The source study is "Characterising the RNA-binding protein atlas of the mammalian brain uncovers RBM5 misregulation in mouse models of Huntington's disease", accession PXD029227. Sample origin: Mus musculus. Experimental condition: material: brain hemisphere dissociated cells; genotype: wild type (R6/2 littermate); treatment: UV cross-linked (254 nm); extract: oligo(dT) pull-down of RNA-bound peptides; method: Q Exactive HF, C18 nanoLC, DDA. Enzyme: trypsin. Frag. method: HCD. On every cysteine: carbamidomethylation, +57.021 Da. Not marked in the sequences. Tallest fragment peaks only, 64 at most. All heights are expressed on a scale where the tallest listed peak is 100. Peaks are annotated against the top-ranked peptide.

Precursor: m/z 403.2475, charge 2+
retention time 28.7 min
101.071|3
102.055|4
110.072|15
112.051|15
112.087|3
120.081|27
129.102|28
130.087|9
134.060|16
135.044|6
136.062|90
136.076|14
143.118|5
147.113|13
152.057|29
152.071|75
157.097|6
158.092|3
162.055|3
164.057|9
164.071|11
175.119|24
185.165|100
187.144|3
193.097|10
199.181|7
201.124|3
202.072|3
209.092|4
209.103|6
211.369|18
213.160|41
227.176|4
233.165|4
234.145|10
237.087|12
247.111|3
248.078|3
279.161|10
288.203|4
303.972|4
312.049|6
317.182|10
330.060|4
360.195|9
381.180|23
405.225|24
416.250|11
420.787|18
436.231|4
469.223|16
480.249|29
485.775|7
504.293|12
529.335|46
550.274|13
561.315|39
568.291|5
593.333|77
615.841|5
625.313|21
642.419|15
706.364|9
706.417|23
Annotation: 147.113 [y1 +K]; 234.145 [y2 +S]; 381.180 [y3 +M[+15.9949]]; 480.249 [y4 +V]; 593.333 [y5 +L]; 706.417 [y6 +L]; 213.160 [b2 +VL]; 129.102 [y1-H2O]; 130.087 [y1-NH3]; 317.182 [y3-CH4SO]; 416.250 [y4-CH4SO]; 529.335 [y5-CH4SO]; 642.419 [y6-CH4SO]; 185.165 [a2]; 360.195 [int(LVM[+15.9949])]
Top candidate: VLLVM[+15.9949]SK (confident)
Modified residues: oxidation on M5 | Formula: C36H68N8O10S | Calculated mass: 804.4779 Da | Precursor mass error: +3.1 ppm | Matched intensity: 41% | Backbone bonds with an ion: 6 of 6 | Species: Mus musculus